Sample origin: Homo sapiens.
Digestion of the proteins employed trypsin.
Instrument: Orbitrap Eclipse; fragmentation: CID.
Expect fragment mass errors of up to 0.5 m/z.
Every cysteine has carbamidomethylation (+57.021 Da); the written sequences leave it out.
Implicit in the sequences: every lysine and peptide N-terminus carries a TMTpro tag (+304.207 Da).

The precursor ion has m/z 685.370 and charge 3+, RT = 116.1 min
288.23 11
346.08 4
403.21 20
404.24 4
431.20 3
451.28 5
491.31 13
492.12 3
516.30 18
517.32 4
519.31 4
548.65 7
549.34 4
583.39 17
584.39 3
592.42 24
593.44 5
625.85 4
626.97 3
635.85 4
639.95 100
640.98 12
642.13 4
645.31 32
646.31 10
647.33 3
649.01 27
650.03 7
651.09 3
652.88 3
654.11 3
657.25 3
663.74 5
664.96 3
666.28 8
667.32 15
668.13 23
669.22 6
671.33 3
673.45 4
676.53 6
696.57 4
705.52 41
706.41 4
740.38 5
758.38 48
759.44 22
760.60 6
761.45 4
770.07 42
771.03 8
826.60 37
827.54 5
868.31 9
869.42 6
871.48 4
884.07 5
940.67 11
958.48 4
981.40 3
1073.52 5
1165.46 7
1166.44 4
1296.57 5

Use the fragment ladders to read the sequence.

Neutral precursor mass: 2053.088 Da, from m/z 685.370 at charge 3+.

y ions, from the C-terminus, starting at water plus a proton (19.018):
y2 288.23: +269.21 = perhaps L/I + R (order unknown)
y3 403.21: +114.98 = D
y4 516.30: +113.09 = L/I
y5 645.31: +129.01 = E
y6 758.38: +113.07 = L/I
y7 871.48: +113.10 = L/I
y8 958.48: +87.00 = S
y9 1073.52: +115.04 = D
Difference between MH+ and the last y ion: 980.58 = an unread stretch

b series, read from the N-terminus, starting from a proton (1.007):
b2 519.31: +518.30 = perhaps D + V, or L/I + T, after taking off the terminal +304.21 (order unknown)
b3 666.28: +146.97 = F
b5 868.31: +202.03 = perhaps A + M, or D + S, or T + T (order unknown)
b6 981.40: +113.09 = L/I
b ion 1296.57: +315.17 = perhaps E + W (order unknown)

Together the steps give <518.30>F<202.03>LDSLLELD<269.21>, with each open stretch written as its mass. Read L as L or I.

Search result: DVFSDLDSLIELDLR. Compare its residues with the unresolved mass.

The gap of 518.30 is (tmtpro)-DV, calculated 518.303.
The gap of 202.03 is SD, calculated 202.059.
The gap of 269.21 is LR, calculated 269.185.
Total: 2053.090 Da calculated, 2053.088 Da from the precursor.

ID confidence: 99%
Peak labels: 288.23 = y2; 403.21 = y3; 404.24 = y3 13C; 491.31 = a2; 516.30 = y4; 517.32 = y4 13C; 519.31 = b2; 583.39 = b8-H2O(2+); 592.42 = b8(2+); 639.95 = b9-H2O(2+); 645.31 = y5; 646.31 = y5 13C; 649.01 = b9(2+); 666.28 = b3; 705.52 = b10(2+); 740.38 = y6-H2O; 758.38 = y6; 759.44 = y6 13C; 770.07 = b11(2+); 826.60 = b12(2+); 868.31 = b5; 869.42 = b5 13C; 871.48 = y7; 884.07 = b13(2+); 940.67 = b14(2+); 958.48 = y8; 981.40 = b6; 1073.52 = y9; 1296.57 = b9